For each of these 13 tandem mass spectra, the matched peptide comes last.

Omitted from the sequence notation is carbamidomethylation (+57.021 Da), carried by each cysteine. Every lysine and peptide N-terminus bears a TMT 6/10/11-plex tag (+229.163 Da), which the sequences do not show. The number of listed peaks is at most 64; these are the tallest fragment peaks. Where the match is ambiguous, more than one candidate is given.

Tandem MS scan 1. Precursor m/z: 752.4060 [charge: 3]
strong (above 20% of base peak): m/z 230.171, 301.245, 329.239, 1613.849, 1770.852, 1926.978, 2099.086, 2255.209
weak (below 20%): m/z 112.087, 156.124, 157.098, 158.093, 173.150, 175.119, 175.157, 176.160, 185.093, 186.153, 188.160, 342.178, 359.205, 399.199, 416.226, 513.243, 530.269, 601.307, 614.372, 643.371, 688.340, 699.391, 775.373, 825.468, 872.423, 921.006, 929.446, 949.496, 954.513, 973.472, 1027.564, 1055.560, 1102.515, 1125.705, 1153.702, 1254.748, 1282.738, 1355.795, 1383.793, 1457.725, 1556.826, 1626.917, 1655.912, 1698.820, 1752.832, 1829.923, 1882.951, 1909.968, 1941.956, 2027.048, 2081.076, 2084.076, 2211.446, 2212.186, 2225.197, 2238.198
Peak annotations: precursor (2255.209) | y17 (1926.978) | whole tag (230.171) | b1 (329.239) | a1 (301.245) | y14 (1613.849) | y9 (872.423) | b8 (1282.738) | y10 (973.472) | y1 (175.119) | y13 (1556.826) | b9 (1383.793) | y16 (1829.923) | y11 (1102.515) | y3-NH3 (342.178) | y4-NH3 (399.199) | b7 (1153.702) | y4 (416.226) | b5 (699.391) | internal PS (185.093) | a9 (1355.795) | immonium R-NH3 (112.087) | y6 (601.307) | a8 (1254.748) | y3 (359.205) | y7 (688.340) | internal PSEGPK (825.468) | y5 (530.269) | y5-NH3 (513.243) | y8 (775.373) | y1-NH3 (158.093) | internal PS-CO (157.098) | a7 (1125.705)
Assignment: VPSEGPKETPSSANGPSR (prob. 99%)
Mods: only the fixed ones | Precursor mass error: +0.1 ppm | Explained intensity: 76% | Taxon: Homo sapiens

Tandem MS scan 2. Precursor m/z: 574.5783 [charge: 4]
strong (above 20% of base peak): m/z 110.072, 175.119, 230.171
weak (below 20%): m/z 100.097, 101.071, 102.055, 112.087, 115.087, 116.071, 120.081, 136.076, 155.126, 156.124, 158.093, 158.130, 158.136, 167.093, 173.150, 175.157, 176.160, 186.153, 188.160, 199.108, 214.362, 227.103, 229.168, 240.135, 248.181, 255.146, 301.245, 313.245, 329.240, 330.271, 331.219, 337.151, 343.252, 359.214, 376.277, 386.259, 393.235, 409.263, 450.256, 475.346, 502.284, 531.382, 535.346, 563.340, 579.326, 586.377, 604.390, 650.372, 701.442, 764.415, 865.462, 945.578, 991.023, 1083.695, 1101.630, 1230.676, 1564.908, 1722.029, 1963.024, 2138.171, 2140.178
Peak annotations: whole tag (230.171) | y1 (175.119) | immonium F (120.081) | immonium E (102.055) | y1-NH3 (158.093) | immonium Q (101.071) | b5 (1101.630) | immonium R-NH3 (112.087) | b1 (359.214) | a1 (331.219) | b6 (1230.676) | y5 (579.326)
Assignment: EKEQQEEKSGLFR (prob. 90%)
Mods: only the fixed ones | Precursor mass error: +0.1 ppm | Explained intensity: 37%

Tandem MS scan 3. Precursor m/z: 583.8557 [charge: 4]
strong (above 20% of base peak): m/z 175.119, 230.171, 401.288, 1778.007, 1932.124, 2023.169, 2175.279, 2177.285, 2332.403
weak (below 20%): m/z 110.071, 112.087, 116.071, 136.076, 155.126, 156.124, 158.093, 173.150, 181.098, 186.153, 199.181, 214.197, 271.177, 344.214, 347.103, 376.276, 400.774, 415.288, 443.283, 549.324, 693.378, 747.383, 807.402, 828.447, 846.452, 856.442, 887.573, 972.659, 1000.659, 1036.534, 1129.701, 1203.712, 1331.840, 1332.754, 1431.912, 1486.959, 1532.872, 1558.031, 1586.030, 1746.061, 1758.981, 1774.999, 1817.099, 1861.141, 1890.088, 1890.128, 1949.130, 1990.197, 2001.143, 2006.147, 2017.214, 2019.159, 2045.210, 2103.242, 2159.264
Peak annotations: precursor (2332.403) | b11 (1932.124) | whole tag (230.171) | y1 (175.119) | y3 (401.288) | b1 (344.214) | b6 (1129.701) | b12 (2045.210) | b7 (1486.959) | y7-H2O (828.447) | y6 (747.383) | b4 (887.573) | b8 (1586.030) | b9 (1746.061) | y11 (1532.872) | y1-NH3 (158.093) | a5 (972.659) | y8 (1203.712) | y7 (846.452) | a8 (1558.031) | b5 (1000.659) | a12 (2017.214) | b3++ (400.774) | y2-NH3 (271.177) | immonium R-NH3 (112.087) | b2 (443.283) | a2 (415.288) | internal CAD (347.103) | b10 (1817.099) | y9 (1332.754) | y12 (1890.128)
Assignment: NVKSLEKVCADLIR (prob. 99%)
Mods: only the fixed ones | Precursor mass error: +0.9 ppm | Explained intensity: 56% | Taxon: Homo sapiens

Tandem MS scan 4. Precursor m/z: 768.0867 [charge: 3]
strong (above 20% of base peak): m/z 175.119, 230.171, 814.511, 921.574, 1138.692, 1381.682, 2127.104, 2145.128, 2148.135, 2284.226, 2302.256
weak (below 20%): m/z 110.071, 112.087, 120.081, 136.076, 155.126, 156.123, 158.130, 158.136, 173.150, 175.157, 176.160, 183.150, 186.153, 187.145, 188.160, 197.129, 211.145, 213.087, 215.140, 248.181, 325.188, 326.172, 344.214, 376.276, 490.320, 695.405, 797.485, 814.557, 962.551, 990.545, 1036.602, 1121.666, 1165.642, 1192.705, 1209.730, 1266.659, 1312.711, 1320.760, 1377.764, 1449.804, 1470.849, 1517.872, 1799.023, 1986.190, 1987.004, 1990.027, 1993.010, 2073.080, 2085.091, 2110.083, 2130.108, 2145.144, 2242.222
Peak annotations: precursor (2302.256) | whole tag (230.171) | y5 (921.574) | y1 (175.119) | b7 (1381.682) | b4 (990.545) | b1 (344.214) | y8 (1312.711) | y6 (1036.602) | immonium R-NH3 (112.087) | a4 (962.551) | immonium F (120.081) | b6 (1266.659) | y7 (1165.642) | y10 (1799.023)
Assignment: NCKEFEDFLKER (prob. 99%)
Mods: only the fixed ones | Precursor mass error: -0.6 ppm | Explained intensity: 40% | Taxon: Homo sapiens

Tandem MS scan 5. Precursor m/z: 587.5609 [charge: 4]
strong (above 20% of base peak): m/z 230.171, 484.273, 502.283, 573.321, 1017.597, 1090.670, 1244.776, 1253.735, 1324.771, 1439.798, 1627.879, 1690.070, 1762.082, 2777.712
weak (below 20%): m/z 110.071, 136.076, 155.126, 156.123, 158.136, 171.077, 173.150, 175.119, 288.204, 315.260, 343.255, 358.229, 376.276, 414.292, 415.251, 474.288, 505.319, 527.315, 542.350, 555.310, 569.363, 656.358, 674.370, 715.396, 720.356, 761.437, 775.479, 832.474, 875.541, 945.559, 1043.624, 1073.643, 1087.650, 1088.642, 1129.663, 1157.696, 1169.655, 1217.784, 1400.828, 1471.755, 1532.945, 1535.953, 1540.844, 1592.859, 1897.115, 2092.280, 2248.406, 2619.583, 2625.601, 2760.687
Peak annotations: y7 (1090.670) | b5 (573.321) | whole tag (230.171) | b4 (502.283) | y9 (1324.771) | y10 (1439.798) | y12 (1627.879) | b4-H2O (484.273) | y8 (1253.735) | y1 (175.119) | b5-H2O (555.310) | y11 (1540.844) | b3 (415.251) | immonium Y (136.076) | a4 (474.288) | b6 (720.356) | y7-NH3 (1073.643) | internal PKN (569.363) | b2 (358.229) | y2 (288.204) | b6-CH4SO (656.358) | immonium H (110.071)
Assignment: GAGSAM(ox)STDAYPKNPHLR (prob. 99%)
Mods: oxidation on M6 | Precursor mass error: -0.5 ppm | Explained intensity: 52% | Taxon: Homo sapiens

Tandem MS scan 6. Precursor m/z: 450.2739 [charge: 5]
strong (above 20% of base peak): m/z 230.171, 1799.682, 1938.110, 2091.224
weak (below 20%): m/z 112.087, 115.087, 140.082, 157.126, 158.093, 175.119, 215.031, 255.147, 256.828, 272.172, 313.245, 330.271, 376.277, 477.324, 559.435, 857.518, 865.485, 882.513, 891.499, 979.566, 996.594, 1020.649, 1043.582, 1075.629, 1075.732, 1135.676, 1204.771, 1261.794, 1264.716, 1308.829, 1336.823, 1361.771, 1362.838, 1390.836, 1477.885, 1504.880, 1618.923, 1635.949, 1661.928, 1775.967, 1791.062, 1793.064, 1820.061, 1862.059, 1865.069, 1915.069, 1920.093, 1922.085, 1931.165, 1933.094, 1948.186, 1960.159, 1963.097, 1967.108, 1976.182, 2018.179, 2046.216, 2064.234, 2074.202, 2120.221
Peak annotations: whole tag (230.171) | a9 (1948.186) | b7 (1504.880) | b9 (1976.182) | b8 (1618.923) | b6 (1390.836) | y2-NH3 (255.147) | y1 (175.119) | y2 (272.172) | y5 (857.518) | a6 (1362.838) | b4 (1204.771) | a1 (559.435) | y7 (1043.582) | immonium R-NH3 (112.087) | y1-NH3 (158.093) | b5 (1261.794) | b3 (1075.732)
Assignment: KMKEGENNKPR (prob. 90%)
Mods: only the fixed ones | Precursor mass error: -0.4 ppm | Explained intensity: 24% | Taxon: Homo sapiens

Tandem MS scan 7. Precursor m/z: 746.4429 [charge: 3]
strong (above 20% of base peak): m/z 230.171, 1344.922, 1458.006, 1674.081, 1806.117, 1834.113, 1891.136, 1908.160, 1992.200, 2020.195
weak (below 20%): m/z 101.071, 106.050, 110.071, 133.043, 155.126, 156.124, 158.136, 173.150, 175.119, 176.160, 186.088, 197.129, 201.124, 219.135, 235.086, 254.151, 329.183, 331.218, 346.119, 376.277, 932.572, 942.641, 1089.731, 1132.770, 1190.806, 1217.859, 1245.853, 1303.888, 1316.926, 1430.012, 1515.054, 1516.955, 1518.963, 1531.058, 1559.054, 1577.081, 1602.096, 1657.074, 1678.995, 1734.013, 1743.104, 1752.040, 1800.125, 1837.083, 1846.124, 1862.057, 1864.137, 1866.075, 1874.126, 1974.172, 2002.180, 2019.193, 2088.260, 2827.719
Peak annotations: b9 (1674.081) | b11 (1891.136) | b6 (1344.922) | a10 (1806.117) | b12 iso1 (2020.195) | b7 (1458.006) | b10 (1834.113) | whole tag (230.171) | b5 (1245.853) | b12 (2019.193) | b8 (1559.054) | immonium Q (101.071) | y2 (219.135) | a6 (1316.926) | a5 (1217.859) | b4 (1132.770) | a7 (1430.012) | internal GQ (186.088) | b12-NH3 (2002.180) | immonium C(cam) (133.043) | internal CGQ (346.119) | y1 (106.050) | a8 (1531.058) | b1 (331.218) | y2-H2O (201.124) | y3-H2O (329.183)
Assignment: TSKKIVITDCGQLS (prob. 99%)
Mods: only the fixed ones | Precursor mass error: -0.0 ppm | Explained intensity: 64% | Taxon: Homo sapiens

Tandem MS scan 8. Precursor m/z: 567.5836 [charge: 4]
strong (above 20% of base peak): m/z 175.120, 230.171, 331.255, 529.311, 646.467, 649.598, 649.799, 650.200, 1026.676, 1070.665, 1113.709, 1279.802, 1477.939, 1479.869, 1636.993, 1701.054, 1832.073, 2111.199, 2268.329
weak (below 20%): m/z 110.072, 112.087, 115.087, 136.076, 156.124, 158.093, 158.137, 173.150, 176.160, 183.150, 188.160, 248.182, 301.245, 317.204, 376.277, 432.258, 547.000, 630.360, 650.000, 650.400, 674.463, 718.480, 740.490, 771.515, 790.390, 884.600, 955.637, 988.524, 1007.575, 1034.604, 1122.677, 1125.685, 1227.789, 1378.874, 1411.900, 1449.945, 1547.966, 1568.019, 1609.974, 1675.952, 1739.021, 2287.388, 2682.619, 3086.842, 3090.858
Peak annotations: b5 (1279.802) | whole tag (230.171) | y1 (175.120) | y5 (529.311) | b7 (1477.939) | b6 (1378.874) | a7 (1449.945) | y7 (790.390) | y1-NH3 (158.093) | y9 (988.524) | y6 (630.360) | y4 (432.258) | immonium R-NH3 (112.087) | immonium Y (136.076) | b9 (1739.021)
Assignment: YKKGDVVCTPSGIR (prob. 99%)
Mods: only the fixed ones | Precursor mass error: -1.0 ppm | Explained intensity: 32% | Taxon: Homo sapiens

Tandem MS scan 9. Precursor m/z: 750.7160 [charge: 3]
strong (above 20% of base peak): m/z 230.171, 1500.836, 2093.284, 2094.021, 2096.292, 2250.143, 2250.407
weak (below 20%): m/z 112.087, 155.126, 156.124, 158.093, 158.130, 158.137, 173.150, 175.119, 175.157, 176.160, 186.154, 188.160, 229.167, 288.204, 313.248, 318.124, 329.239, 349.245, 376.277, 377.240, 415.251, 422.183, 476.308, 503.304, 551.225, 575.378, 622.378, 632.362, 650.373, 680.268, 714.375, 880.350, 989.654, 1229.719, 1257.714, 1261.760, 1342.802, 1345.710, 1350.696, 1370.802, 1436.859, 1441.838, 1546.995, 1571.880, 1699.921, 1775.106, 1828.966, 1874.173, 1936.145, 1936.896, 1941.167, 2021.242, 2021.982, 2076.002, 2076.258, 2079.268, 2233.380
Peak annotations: precursor (2250.143) | whole tag (230.171) | y1 (175.119) | b10 (1257.714) | y3 (422.183) | b14 (1699.921) | b11 (1370.802) | b12 (1441.838) | a10 (1229.719) | y4 (551.225) | y7 (880.350) | y5 (680.268) | b15 (1828.966) | b8 (714.375) | y2-NH3 (318.124) | immonium R-NH3 (112.087) | a11 (1342.802) | y1-NH3 (158.093) | b3 (415.251) | y9 (1350.696)
Assignment: GGAGAGGGWKLAEEESCR (prob. 90%)
Mods: only the fixed ones | Precursor mass error: -0.1 ppm | Explained intensity: 33% | Taxon: Homo sapiens

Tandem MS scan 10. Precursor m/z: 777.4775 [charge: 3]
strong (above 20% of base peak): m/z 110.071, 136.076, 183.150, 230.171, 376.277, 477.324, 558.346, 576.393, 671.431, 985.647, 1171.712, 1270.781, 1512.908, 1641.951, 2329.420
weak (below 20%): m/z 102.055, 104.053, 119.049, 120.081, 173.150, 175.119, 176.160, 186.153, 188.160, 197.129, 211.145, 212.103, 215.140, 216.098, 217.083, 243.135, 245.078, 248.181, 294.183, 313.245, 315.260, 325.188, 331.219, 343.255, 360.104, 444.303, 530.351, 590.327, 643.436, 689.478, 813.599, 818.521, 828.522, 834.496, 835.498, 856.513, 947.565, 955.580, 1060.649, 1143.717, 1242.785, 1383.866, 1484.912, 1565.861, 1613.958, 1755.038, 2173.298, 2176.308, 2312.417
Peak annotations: whole tag (230.171) | b7 (1171.712) | b5 (985.647) | b11 (1641.951) | y2 (477.324) | b8 (1270.781) | y1 (376.277) | y3 (576.393) | b10 (1512.908) | b9 (1383.866) | a7 (1143.717) | a8 (1242.785) | b1 (343.255) | y4 (689.478) | y6 (947.565) | y5 (818.521) | immonium E (102.055) | a11 (1613.958) | y7 (1060.649) | a1 (315.260) | b12 (1755.038) | b3 (813.599) | a10 (1484.912)
Assignment: LIKGDGEVLEEIVTK (prob. 99%)
Mods: only the fixed ones | Precursor mass error: +1.3 ppm | Explained intensity: 46% | Taxon: Homo sapiens

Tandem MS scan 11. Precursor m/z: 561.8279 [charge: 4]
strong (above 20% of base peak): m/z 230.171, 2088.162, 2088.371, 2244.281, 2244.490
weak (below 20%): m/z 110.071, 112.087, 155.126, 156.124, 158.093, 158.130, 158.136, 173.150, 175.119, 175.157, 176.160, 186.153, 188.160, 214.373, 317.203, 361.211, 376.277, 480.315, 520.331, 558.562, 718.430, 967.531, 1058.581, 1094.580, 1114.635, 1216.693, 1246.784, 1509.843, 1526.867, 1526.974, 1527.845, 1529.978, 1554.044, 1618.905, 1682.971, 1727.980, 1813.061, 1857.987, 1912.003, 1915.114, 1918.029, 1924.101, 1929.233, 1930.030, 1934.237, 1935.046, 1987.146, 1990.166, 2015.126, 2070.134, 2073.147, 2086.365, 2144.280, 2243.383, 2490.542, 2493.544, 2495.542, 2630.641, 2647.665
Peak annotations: precursor (2244.281) | whole tag (230.171) | y1 (175.119) | b12 (2070.134) | immonium H (110.071) | b9 (1727.980) | immonium R-NH3 (112.087) | b1 (361.211) | y11 (1813.061) | b11-H2O (1924.101) | y1-NH3 (158.093)
Assignment: MANEKHSKNITQR (prob. 90%)
Mods: only the fixed ones | Precursor mass error: +2.1 ppm | Explained intensity: 34%

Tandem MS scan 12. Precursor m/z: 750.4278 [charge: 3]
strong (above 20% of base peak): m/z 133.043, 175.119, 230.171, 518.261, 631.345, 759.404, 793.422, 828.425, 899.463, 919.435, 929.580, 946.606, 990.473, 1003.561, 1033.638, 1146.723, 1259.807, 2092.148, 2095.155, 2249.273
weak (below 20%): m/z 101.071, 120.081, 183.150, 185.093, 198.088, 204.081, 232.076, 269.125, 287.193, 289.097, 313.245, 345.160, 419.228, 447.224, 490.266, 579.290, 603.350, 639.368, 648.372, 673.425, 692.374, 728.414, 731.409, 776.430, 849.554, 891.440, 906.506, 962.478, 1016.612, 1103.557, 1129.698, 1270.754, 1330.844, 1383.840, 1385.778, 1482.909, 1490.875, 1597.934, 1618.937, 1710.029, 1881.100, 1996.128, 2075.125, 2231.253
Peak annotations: b4 (631.345) | y6 (946.606) | b5 (759.404) | precursor (2249.273) | y7 (1033.638) | b3 (518.261) | y8 (1146.723) | whole tag (230.171) | b6 (919.435) | b7 (990.473) | y1 (175.119) | immonium C(cam) (133.043) | y9 (1259.807) | y6-NH3 (929.580) | b2 (447.224) | b8 (1103.557) | a4 (603.350) | immonium Q (101.071) | y11 (1490.875) | y10 (1330.844) | a3 (490.266) | y7-NH3 (1016.612) | immonium F (120.081) | internal CA (232.076) | a7 (962.478) | y8-NH3 (1129.698) | internal QC (289.097) | internal PAFK (673.425) | internal CAL (345.160) | a6 (891.440) | internal SP (185.093) | a2 (419.228) | y12 (1618.937) | b1 (287.193) | a5 (731.409) | y5 (849.554) | internal CA-CO (204.081)
Assignment: GCALQCAILSPAFKVR (prob. 99%)
Mods: only the fixed ones | Precursor mass error: +1.1 ppm | Explained intensity: 72%

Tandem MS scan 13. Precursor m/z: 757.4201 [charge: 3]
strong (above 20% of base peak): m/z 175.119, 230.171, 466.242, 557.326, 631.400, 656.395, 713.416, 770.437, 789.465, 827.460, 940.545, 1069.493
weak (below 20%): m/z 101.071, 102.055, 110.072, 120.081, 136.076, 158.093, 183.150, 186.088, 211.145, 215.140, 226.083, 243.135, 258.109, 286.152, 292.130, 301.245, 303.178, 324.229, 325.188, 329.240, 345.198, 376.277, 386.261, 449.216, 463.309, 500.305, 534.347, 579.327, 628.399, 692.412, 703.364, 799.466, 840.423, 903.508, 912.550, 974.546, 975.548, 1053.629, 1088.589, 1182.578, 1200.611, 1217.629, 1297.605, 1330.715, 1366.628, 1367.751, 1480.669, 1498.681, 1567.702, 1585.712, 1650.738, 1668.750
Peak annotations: b9 (827.460) | b10 (940.545) | y6 (789.465) | whole tag (230.171) | b8 (770.437) | y3 (466.242) | b6 (656.395) | b7 (713.416) | b5 (557.326) | y1 (175.119) | a10 (912.550) | y7 (903.508) | a6 (628.399) | y9 (1088.589) | y4 (579.327) | internal PL (211.145) | y10 (1217.629) | immonium Y (136.076) | internal PL-CO (183.150) | b11 (1053.629) | internal LE (243.135) | b1 (329.240) | b14 (1367.751) | a9 (799.466) | internal NA (186.088) | y2 (303.178) | internal PLI (324.229) | y2-NH3 (286.152) | y11 (1330.715) | y3-NH3 (449.216) | y5 (692.412) | internal NPL (325.188) | immonium E (102.055) | y1-NH3 (158.093) | internal LE-CO (215.140) | a1 (301.245) | internal YQ (292.130) | y8 iso1 (975.548) | y10-NH3 (1200.611) | b2 (386.261) | b4 (500.305) | immonium Q (101.071) | y8 (974.546)
Assignment: VGGGGVGGGLLENANPLIYQR (prob. 99%)
Mods: only the fixed ones | Precursor mass error: +0.1 ppm | Explained intensity: 73% | Taxon: Homo sapiens

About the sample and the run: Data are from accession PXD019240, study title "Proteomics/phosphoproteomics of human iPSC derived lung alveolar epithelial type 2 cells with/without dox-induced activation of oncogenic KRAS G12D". Material from Homo sapiens was analysed. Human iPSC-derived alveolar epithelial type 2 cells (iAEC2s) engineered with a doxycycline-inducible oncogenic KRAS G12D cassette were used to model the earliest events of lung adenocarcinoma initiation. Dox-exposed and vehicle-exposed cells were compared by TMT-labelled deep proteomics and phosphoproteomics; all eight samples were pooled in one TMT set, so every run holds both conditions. Proteins were proteolysed with trypsin. The instrument used was Q Exactive HF-X. Multiply charged fragments may be listed at their singly charged m/z, since the data were charge-deconvoluted.